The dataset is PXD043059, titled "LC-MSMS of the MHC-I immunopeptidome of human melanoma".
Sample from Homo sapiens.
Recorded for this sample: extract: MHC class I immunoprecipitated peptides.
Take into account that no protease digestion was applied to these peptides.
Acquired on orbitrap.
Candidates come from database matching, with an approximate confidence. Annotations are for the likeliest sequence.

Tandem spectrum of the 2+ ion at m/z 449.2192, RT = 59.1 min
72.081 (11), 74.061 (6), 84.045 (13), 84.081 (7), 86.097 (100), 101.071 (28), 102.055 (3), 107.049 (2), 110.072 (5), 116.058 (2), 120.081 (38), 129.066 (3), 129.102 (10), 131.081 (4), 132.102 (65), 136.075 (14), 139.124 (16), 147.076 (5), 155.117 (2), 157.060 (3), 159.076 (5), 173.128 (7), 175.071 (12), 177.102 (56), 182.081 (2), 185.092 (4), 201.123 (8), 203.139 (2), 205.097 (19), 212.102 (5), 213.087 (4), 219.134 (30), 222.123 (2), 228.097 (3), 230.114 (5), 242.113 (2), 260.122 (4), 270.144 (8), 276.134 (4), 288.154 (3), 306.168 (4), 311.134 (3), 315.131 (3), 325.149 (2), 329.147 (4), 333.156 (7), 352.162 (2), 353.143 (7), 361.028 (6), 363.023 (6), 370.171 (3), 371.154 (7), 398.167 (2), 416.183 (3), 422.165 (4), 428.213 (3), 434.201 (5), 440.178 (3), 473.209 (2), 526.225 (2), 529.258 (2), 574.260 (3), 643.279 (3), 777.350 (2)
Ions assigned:
132.102 → y1 +L
219.134 → y2 +S
306.168 → y3 +S
205.097 → b2 +GF
333.156 → b3 +Q
434.201 → b4 +T
201.123 → y2-H2O
288.154 → y3-H2O
473.209 → b5-H2O
574.260 → b6-H2O
177.102 → a2
131.081 → internal TG-CO
147.076 → internal SS-CO
157.060 → internal SS-H2O
159.076 → internal TG
175.071 → internal SS
212.102 → internal QT-H2O
230.114 → internal QT
242.113 → internal TGT-H2O
260.122 → internal TGT
276.134 → internal FQ
74.061 → imm(T)
84.045 → imm(Q-NH3)
86.097 → imm(L/I)
101.071 → imm(Q)
120.081 → imm(F)
Likeliest peptide: GFQTGTSSL (0.99)
Chemical formula: C38H60N10O15
Theoretical neutral mass: 896.4240 Da
Mass error: -0.1 ppm
Explained intensity: 72%
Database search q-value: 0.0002
Species: Homo sapiens
Observed mass: 896.424 Da
Residues whose order the peaks leave open: G1-F2, G5-T6